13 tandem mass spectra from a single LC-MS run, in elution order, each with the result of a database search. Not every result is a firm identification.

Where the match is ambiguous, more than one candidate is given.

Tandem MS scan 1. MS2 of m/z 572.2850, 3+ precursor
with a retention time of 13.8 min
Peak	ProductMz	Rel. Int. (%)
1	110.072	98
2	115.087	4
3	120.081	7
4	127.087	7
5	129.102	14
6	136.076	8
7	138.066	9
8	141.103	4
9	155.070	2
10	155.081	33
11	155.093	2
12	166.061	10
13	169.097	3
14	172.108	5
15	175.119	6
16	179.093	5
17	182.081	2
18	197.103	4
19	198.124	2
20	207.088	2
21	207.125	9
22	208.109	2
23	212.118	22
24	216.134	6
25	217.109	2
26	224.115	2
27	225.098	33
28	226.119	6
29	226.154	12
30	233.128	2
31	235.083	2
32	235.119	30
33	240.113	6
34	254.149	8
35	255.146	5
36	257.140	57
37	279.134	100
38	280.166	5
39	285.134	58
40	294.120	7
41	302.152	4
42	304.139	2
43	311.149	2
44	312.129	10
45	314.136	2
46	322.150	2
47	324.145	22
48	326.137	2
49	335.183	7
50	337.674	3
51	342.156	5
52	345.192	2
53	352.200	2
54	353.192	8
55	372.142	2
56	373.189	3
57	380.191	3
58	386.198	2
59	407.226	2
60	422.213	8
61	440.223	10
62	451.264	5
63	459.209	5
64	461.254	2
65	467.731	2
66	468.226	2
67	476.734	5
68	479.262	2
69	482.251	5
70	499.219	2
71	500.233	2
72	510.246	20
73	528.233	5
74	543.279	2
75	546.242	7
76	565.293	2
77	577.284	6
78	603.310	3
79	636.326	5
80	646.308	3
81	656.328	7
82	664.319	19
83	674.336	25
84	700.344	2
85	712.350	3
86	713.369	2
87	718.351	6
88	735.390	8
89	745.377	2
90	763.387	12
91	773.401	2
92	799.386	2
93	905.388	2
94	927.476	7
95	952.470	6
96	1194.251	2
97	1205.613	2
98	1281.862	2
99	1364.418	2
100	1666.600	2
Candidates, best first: {"HFGPAPGVPHSHSKPY": 0.99}
Elemental formula: C80H111N23O20
Peak identities: [(182.08, "y1"), (279.13, "y2"), (407.23, "y3"), (718.35, "y6"), (952.47, "y8"), (476.73, "y8 2+"), (1205.61, "y11"), (603.31, "y11 2+"), (285.13, "b2"), (342.16, "b3"), (510.25, "b5"), (664.32, "b7"), (763.39, "b8"), (700.34, "y6-H2O"), (467.73, "y8-H2O 2+"), (468.23, "y8-NH3 2+"), (324.15, "b3-H2O"), (646.31, "b7-H2O"), (745.38, "b8-H2O"), (373.19, "b8-H2O 2+"), (257.14, "a2"), (482.25, "a5"), (636.33, "a7"), (735.39, "a8"), (127.09, "GP-CO internal"), (141.10, "PA-CO internal"), (155.08, "GP internal"), (169.10, "PA internal"), (197.10, "HS-CO internal"), (198.12, "SK-H2O internal"), (207.09, "HS-H2O internal"), (207.13, "PH-CO internal"), (216.13, "SK internal"), (225.10, "HS internal"), (226.12, "GPA internal"), (226.15, "KP internal"), (235.12, "PH internal"), (254.15, "PGV internal"), (294.12, "SHS-H2O internal"), (302.15, "FGP internal"), (304.14, "PHS-H2O internal"), (312.13, "SHS internal"), (322.15, "PHS internal"), (335.18, "HSK-H2O internal"), (353.19, "HSK internal"), (440.22, "SHSK internal"), (459.21, "PHSH internal"), (546.24, "PHSHS internal"), (674.34, "PHSHSK internal"), (110.07, "imm H"), (120.08, "imm F"), (136.08, "imm Y")]

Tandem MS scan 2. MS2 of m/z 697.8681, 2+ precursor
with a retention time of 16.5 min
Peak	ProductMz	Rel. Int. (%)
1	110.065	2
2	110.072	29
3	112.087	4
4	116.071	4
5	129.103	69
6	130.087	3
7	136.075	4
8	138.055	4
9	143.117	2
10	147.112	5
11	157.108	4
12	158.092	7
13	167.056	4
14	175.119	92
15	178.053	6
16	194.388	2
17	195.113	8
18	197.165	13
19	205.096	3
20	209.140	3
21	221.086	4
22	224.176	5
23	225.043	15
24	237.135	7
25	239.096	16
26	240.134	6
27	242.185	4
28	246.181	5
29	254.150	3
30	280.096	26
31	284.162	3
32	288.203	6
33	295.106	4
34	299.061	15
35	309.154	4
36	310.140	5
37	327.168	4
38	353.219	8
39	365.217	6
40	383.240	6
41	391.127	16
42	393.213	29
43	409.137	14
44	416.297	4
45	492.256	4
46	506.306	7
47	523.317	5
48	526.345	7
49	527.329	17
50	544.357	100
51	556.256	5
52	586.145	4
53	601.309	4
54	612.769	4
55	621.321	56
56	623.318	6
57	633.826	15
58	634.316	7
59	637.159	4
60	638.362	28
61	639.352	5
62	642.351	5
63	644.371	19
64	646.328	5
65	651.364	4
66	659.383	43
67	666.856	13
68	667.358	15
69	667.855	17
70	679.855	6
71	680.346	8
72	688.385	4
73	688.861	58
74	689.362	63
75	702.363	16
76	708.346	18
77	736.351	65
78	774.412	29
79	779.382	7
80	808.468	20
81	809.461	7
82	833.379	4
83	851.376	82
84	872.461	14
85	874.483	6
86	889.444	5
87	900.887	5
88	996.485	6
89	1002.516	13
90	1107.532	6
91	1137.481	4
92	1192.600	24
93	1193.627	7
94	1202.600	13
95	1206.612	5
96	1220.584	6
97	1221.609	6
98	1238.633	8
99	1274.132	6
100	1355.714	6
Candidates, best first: {"KLEIDDDQKLR plus a sodium ion in place of a proton (+21.982 Da), site not determined": 0.90}
Peak identities: [(175.12, "y1"), (288.20, "y2"), (416.30, "y3"), (544.36, "y4"), (659.38, "y5"), (774.41, "y6"), (889.44, "y7"), (1002.52, "y8"), (633.83, "y10 2+"), (242.19, "b2"), (393.21, "b3"), (621.32, "b5"), (736.35, "b6"), (851.38, "b7"), (1107.53, "b9"), (157.11, "y1-H2O"), (158.09, "y1-NH3"), (526.35, "y4-H2O"), (527.33, "y4-NH3"), (642.35, "y5-NH3"), (224.18, "b2-H2O"), (1202.60, "b10-H2O"), (365.22, "a3"), (688.86, "prec-H2O 2+"), (689.36, "prec-NH3 2+"), (112.09, "imm R-NH3")]

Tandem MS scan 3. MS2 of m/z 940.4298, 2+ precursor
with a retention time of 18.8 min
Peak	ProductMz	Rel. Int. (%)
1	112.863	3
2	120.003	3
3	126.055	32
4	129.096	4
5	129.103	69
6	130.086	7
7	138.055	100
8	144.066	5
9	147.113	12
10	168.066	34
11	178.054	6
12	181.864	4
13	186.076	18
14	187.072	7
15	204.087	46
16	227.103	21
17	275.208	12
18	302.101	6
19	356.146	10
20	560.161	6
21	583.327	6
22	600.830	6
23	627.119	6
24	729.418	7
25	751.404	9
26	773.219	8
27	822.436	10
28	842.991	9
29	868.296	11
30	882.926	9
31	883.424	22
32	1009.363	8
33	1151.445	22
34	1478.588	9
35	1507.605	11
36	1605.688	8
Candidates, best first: {"DGEEGEEAAVAAPEEVKK with a sodium ion in place of a proton (+21.982 Da); the site is not settled": 0.40}
Peak identities: [(147.11, "y1"), (275.21, "y2"), (729.42, "y6"), (882.93, "y17 2+"), (302.10, "b3"), (1009.36, "b10"), (1151.45, "b12"), (129.10, "y1-H2O"), (130.09, "y1-NH3")]

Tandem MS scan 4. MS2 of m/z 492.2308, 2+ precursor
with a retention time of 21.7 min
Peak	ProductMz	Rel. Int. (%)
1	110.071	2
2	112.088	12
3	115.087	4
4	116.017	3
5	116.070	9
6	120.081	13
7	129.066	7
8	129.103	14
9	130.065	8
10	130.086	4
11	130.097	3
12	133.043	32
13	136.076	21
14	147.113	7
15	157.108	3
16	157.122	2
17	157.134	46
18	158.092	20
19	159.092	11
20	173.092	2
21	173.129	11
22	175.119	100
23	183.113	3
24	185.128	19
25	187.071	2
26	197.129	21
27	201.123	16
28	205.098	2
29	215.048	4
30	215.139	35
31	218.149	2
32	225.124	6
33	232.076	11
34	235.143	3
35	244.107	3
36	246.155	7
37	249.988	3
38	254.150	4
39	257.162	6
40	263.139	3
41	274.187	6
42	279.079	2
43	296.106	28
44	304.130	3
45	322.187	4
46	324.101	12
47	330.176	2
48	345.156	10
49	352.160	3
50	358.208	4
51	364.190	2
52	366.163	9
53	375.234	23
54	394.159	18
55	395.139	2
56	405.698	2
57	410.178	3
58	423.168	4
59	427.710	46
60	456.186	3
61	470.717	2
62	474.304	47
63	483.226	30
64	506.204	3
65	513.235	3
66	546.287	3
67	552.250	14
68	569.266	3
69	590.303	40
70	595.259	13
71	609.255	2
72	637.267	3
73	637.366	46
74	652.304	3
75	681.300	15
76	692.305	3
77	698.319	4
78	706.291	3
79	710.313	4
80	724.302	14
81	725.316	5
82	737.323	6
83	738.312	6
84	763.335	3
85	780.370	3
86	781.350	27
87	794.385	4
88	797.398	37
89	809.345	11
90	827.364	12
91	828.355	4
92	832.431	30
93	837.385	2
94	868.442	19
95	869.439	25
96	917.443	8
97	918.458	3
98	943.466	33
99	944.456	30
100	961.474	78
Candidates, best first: {"EIEGWTAR + a sodium ion in place of a proton (+21.982 Da) (site open)": 0.90}
Peak identities: [(175.12, "y1"), (246.16, "y2"), (590.30, "y5"), (832.43, "y7"), (394.16, "b3"), (637.27, "b5"), (738.31, "b6"), (809.35, "b7"), (157.11, "y1-H2O"), (158.09, "y1-NH3"), (330.18, "y3-NH3"), (366.16, "a3"), (710.31, "a6"), (781.35, "a7"), (483.23, "prec-H2O 2+"), (345.16, "GWT internal"), (112.09, "imm R-NH3"), (159.09, "imm W")]

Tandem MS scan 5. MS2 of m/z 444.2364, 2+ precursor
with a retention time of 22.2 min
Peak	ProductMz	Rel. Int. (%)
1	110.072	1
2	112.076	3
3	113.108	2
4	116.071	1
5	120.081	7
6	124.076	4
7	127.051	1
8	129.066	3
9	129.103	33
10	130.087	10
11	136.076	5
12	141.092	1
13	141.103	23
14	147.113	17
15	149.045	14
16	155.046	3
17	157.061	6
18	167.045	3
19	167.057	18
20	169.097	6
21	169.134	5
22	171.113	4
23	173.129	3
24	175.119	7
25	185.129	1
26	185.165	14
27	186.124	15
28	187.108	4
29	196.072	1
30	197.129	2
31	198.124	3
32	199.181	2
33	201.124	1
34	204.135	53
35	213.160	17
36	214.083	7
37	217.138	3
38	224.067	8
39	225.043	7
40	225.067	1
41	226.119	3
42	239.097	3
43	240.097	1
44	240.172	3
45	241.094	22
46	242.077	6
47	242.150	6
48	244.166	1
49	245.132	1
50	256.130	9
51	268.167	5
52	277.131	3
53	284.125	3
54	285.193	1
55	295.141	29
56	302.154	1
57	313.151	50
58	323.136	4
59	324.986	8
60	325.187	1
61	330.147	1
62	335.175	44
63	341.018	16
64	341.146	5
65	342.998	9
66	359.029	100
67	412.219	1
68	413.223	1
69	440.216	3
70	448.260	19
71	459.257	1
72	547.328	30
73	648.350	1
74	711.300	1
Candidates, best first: {"GD[Dehydrated]SVVLMGK": 0.70, "GDS[Dehydrated]VVLMGK": 0.15}
Positional isomers that this scan does not fully resolve.
Peak identities (best match): [(147.11, "y1"), (204.14, "y2"), (335.18, "y3"), (448.26, "y4"), (547.33, "y5"), (155.05, "b2"), (242.08, "b3"), (341.15, "b4"), (440.22, "b5"), (129.10, "y1-H2O"), (130.09, "y1-NH3"), (186.12, "y2-H2O"), (187.11, "y2-NH3"), (224.07, "b3-H2O"), (323.14, "b4-H2O"), (127.05, "a2"), (214.08, "a3"), (313.15, "a4"), (412.22, "a5"), (284.13, "D[Dehydrated]SV internal"), (302.15, "LMG internal")]

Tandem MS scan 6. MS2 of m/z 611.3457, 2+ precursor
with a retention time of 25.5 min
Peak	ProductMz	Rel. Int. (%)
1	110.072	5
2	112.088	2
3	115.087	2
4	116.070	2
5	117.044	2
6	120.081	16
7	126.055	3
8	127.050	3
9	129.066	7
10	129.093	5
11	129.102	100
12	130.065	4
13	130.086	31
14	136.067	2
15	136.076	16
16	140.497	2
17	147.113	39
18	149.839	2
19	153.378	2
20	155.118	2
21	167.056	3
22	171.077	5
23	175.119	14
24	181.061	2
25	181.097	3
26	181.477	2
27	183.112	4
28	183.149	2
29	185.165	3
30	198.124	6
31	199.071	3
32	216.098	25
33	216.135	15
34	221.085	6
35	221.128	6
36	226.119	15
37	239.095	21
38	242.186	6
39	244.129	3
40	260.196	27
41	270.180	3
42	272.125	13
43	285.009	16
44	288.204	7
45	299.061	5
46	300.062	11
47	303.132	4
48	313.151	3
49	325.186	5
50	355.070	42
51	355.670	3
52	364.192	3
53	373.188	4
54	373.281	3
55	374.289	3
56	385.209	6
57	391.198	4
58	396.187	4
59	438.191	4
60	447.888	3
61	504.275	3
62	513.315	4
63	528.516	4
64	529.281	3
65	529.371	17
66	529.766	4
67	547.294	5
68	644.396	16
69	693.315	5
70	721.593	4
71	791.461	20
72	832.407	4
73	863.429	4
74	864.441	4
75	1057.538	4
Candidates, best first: {"TNSKFN[Deamidated]GVILK": 0.99}
Elemental formula: C55H92N14O17
Peak identities: [(147.11, "y1"), (260.20, "y2"), (373.28, "y3"), (529.37, "y5"), (644.40, "y6"), (791.46, "y7"), (216.10, "b2"), (303.13, "b3"), (693.32, "b6"), (129.10, "y1-H2O"), (130.09, "y1-NH3"), (242.19, "y2-H2O"), (199.07, "b2-NH3"), (529.28, "b10-H2O 2+"), (270.18, "GVI internal"), (272.13, "N[Deamidated]GV internal"), (385.21, "N[Deamidated]GVI internal"), (391.20, "KFN[Deamidated] internal"), (120.08, "imm F")]

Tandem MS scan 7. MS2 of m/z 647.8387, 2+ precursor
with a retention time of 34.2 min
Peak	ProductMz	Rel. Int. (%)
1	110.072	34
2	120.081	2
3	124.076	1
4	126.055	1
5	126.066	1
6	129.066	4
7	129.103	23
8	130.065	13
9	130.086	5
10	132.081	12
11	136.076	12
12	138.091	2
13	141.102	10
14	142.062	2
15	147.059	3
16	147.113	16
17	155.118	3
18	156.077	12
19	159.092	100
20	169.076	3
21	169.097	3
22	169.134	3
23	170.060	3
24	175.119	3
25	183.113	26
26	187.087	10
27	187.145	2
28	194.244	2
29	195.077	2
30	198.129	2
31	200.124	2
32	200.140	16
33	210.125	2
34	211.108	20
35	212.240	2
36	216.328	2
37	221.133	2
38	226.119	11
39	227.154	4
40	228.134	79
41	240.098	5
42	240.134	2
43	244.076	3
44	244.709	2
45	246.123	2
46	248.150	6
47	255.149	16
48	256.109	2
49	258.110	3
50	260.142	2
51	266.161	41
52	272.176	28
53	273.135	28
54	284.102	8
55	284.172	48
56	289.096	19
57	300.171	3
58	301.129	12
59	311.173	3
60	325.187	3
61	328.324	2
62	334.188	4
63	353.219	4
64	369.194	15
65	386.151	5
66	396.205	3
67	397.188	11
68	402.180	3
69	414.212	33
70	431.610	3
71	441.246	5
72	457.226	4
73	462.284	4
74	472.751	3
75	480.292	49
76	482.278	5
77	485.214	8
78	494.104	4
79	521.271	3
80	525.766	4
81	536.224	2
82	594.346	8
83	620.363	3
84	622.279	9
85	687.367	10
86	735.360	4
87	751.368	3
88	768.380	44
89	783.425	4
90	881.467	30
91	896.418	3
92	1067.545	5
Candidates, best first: {"INWIC[Propionamide]NPVHK": 0.75}
Peak identities: [(147.11, "y1"), (284.17, "y2"), (480.29, "y4"), (768.38, "y6"), (881.47, "y7"), (1067.55, "y8"), (228.13, "b2"), (414.21, "b3"), (129.10, "y1-H2O"), (130.09, "y1-NH3"), (266.16, "y2-H2O"), (462.28, "y4-H2O"), (525.77, "y8-NH3 2+"), (210.13, "b2-H2O"), (211.11, "b2-NH3"), (396.21, "b3-H2O"), (397.19, "b3-NH3"), (200.14, "a2"), (272.18, "WI-CO internal"), (273.14, "NW-CO internal"), (289.10, "C[Propionamide]N internal"), (300.17, "WI internal"), (301.13, "NW internal"), (311.17, "NPV internal"), (334.19, "PVH internal"), (386.15, "C[Propionamide]NP internal"), (402.18, "IC[Propionamide]N internal"), (485.21, "C[Propionamide]NPV internal"), (110.07, "imm H"), (159.09, "imm W")]

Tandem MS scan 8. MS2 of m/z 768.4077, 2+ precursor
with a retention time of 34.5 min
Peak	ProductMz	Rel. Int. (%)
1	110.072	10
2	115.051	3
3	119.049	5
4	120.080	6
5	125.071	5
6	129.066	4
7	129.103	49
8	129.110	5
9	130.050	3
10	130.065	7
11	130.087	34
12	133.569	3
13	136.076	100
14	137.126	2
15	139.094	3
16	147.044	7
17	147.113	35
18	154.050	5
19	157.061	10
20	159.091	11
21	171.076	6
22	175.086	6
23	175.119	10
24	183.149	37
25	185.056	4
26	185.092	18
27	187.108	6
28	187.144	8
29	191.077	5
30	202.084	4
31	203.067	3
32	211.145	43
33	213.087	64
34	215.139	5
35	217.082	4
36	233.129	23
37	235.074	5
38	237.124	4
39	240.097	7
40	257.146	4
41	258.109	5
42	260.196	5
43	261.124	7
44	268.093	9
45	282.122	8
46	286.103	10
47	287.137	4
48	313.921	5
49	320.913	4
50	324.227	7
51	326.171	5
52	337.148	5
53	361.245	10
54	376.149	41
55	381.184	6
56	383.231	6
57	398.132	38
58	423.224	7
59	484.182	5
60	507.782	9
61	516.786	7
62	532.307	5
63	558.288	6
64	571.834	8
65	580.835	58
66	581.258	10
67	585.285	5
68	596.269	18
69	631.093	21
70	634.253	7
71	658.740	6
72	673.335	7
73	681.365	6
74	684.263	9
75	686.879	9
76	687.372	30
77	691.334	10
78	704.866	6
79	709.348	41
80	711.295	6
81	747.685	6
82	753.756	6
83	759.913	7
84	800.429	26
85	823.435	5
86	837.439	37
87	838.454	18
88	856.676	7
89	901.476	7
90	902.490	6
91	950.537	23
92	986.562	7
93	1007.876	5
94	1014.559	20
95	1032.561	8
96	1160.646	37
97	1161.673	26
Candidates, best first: {"YPDPLIKPNDTIK plus a sodium ion in place of a proton (+21.982 Da), site not determined": 0.90}
Peak identities: [(147.11, "y1"), (260.20, "y2"), (361.25, "y3"), (709.35, "y6"), (837.44, "y7"), (950.54, "y8"), (532.31, "y9 2+"), (1160.65, "y10"), (580.84, "y10 2+"), (686.88, "y12 2+"), (261.12, "b2"), (376.15, "b3"), (129.10, "y1-H2O"), (130.09, "y1-NH3"), (691.33, "y6-H2O"), (571.83, "y10-H2O 2+"), (681.37, "b6-H2O"), (233.13, "a2"), (324.23, "PLI internal"), (326.17, "DPL internal"), (423.22, "PDPL internal"), (136.08, "imm Y")]

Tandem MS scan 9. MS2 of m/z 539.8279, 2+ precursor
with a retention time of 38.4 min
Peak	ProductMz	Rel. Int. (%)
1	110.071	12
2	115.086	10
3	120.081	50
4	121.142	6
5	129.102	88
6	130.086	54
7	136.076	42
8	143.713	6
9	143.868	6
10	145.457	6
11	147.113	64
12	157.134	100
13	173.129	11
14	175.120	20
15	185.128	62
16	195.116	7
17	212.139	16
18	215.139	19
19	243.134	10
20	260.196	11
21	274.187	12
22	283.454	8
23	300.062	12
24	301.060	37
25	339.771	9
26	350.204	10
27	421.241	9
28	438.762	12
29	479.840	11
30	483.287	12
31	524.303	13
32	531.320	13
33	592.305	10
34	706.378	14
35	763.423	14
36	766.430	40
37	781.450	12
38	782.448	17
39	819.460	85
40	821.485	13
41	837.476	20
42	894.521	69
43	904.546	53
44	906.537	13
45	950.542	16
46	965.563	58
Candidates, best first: {"LALEEIKLK and a sodium ion in place of a proton (+21.982 Da), position not fixed by the fragments": 0.90}
Peak identities: [(147.11, "y1"), (260.20, "y2"), (781.45, "y6"), (894.52, "y7"), (965.56, "y8"), (483.29, "y8 2+"), (185.13, "b2"), (819.46, "b7"), (129.10, "y1-H2O"), (130.09, "y1-NH3"), (763.42, "y6-H2O"), (438.76, "y7-H2O 2+"), (157.13, "a2"), (531.32, "prec-NH3 2+"), (215.14, "EI-CO internal"), (243.13, "EI internal")]

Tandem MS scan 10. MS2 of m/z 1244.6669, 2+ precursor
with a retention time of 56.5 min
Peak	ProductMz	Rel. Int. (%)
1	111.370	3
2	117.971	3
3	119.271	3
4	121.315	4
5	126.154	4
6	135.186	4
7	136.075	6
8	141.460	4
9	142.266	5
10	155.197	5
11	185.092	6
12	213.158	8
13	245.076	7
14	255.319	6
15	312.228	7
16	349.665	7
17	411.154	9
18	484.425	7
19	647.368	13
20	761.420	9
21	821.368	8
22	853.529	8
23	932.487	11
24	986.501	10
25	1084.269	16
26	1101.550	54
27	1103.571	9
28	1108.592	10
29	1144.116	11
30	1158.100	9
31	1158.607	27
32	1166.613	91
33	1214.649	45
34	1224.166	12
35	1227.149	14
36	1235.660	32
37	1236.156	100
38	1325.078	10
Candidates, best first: {"VIVAIENPQDIIVQSARPYGQR, carrying a sodium ion in place of a proton (+21.982 Da) at an undetermined site": 0.40}
Peak identities: [(213.16, "b2"), (312.23, "b3"), (647.37, "b6"), (761.42, "b7"), (1101.55, "b10"), (1214.65, "b11"), (1235.66, "prec-H2O 2+"), (1236.16, "prec-NH3 2+"), (136.08, "imm Y")]

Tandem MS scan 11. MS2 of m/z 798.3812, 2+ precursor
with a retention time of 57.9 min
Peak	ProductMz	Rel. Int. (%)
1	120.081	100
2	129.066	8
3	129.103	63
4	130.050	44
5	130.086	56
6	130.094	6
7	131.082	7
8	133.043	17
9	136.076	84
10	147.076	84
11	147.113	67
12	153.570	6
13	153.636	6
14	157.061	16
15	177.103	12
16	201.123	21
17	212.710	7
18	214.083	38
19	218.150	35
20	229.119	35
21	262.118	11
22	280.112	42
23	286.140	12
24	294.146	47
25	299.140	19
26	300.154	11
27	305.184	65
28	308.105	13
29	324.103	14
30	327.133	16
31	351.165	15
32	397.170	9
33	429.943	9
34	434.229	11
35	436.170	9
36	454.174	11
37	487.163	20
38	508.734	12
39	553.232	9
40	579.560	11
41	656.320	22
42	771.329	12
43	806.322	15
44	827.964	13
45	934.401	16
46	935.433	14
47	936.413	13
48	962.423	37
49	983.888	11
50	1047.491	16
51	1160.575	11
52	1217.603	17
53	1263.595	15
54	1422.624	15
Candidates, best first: {"SSGFGLIYDTVESAK, carrying a sodium ion in place of a proton (+21.982 Da) at an undetermined site": 0.90}
Peak identities: [(147.11, "y1"), (218.15, "y2"), (305.18, "y3"), (434.23, "y4"), (934.40, "y8"), (1047.49, "y9"), (1160.58, "y10"), (1217.60, "y11"), (962.42, "b9"), (129.10, "y1-H2O"), (130.09, "y1-NH3"), (201.12, "y2-NH3"), (157.06, "b2-H2O"), (214.08, "b3-H2O"), (147.08, "a2"), (229.12, "VE internal"), (262.12, "GFG internal"), (120.08, "imm F"), (136.08, "imm Y")]

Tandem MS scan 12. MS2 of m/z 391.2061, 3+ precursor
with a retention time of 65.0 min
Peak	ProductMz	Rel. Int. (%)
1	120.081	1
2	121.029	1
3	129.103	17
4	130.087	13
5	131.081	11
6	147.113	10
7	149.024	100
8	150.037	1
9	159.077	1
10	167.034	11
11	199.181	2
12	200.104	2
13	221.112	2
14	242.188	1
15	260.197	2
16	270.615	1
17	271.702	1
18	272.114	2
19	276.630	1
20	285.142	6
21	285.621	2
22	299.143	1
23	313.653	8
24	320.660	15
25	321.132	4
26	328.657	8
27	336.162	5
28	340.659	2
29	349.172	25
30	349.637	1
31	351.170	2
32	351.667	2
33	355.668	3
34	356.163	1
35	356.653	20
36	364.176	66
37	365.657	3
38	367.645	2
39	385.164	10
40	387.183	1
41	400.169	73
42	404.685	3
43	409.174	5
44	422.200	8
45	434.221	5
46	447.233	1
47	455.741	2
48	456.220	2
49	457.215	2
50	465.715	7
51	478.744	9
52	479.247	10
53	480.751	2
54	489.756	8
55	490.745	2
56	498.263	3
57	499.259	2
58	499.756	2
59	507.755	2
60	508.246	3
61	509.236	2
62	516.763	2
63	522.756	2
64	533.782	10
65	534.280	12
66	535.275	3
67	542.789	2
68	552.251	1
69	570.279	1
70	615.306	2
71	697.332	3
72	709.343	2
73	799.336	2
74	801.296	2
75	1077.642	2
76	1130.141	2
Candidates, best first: {"SKM[Oxidation]S[Formyl]YASILK": 0.80}
Peak identities: [(147.11, "y1"), (260.20, "y2"), (478.74, "y8 2+"), (542.79, "y9 2+"), (321.13, "b5 2+"), (356.65, "b6 2+"), (799.34, "b7"), (400.17, "b7 2+"), (129.10, "y1-H2O"), (130.09, "y1-NH3"), (242.19, "y2-H2O"), (533.78, "y9-H2O 2+"), (534.28, "y9-NH3 2+"), (479.25, "y8 2+ isotope")]

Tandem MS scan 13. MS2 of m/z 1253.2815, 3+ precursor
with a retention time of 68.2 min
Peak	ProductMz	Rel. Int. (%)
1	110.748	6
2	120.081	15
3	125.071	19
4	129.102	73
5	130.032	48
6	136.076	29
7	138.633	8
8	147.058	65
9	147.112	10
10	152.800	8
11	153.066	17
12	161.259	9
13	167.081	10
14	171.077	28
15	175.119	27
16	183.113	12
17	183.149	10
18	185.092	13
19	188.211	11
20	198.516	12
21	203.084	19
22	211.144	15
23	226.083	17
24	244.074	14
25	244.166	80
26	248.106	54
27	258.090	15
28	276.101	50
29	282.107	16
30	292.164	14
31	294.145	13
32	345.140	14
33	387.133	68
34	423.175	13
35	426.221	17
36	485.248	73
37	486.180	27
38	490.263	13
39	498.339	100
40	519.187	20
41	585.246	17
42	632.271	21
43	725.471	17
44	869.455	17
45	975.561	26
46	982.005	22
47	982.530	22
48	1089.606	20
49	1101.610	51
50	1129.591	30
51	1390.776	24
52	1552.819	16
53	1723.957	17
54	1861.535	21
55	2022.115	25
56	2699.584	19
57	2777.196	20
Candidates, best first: {"C[Propionamide]TENLDDPSDADVYKPSLGYISTLNSYNLPILR": 0.40}
Peak identities: [(175.12, "y1"), (498.34, "y4"), (725.47, "y6"), (975.56, "y8"), (1089.61, "y9"), (1390.78, "y12"), (276.10, "b2"), (519.19, "b4"), (632.27, "b5"), (258.09, "b2-H2O"), (387.13, "b3-H2O"), (147.06, "a1"), (248.11, "a2"), (345.14, "TEN internal"), (486.18, "PSDAD internal"), (136.08, "imm Y")]

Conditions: The sample under study is from Arabidopsis thaliana. Recorded for this sample: material: seedlings, 3 days old; strain: Col-0; genotype: pACTIN2::FLAG-eL18y transgenic; extract: anti-FLAG immunoprecipitate; method: in-gel digest, nanoLC-MS/MS Q Exactive. Enzyme used for proteolysis: trypsin. Precursor fragmentation: HCD.